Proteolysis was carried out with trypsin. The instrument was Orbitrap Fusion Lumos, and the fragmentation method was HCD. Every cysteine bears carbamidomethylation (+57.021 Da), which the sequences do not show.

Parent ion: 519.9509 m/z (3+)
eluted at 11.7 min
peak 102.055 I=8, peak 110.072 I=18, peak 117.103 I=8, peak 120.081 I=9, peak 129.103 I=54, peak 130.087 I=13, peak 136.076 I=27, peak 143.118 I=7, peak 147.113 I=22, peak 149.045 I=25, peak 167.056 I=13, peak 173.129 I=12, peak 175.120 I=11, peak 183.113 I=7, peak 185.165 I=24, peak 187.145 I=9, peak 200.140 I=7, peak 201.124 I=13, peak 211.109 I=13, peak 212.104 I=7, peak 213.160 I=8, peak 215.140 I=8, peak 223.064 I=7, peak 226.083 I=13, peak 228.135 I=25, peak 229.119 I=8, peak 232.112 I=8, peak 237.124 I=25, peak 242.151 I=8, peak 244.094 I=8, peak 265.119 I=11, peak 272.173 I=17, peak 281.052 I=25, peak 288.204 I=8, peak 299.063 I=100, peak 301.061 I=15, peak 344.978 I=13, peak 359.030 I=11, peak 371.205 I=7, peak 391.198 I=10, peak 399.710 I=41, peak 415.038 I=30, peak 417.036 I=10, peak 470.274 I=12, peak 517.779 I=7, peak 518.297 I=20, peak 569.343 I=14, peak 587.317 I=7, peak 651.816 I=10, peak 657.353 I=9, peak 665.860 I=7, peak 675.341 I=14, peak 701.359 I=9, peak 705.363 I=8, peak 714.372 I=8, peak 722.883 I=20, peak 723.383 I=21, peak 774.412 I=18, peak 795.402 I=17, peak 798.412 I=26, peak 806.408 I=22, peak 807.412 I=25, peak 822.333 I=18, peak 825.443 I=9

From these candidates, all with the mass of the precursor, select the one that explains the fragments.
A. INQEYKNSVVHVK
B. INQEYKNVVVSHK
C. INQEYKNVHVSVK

Result: B, INQEYKNVVVSHK. b and y ions matched to peaks: 4 for A, 7 for B and 5 for C.

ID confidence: 99%
Peak assignments:
102.055 → imm E
110.072 → imm H
129.103 → y1-18
130.087 → y1-17
136.076 → imm Y
147.113 → y1
200.140 → a2
211.109 → b2-17
228.135 → b2
371.205 → y3
470.274 → y4
569.343 → y5
657.353 → y11-17(2+)
665.860 → y11(2+)
714.372 → y12-17(2+)
722.883 → y12(2+)
723.383 → y12(2+)+i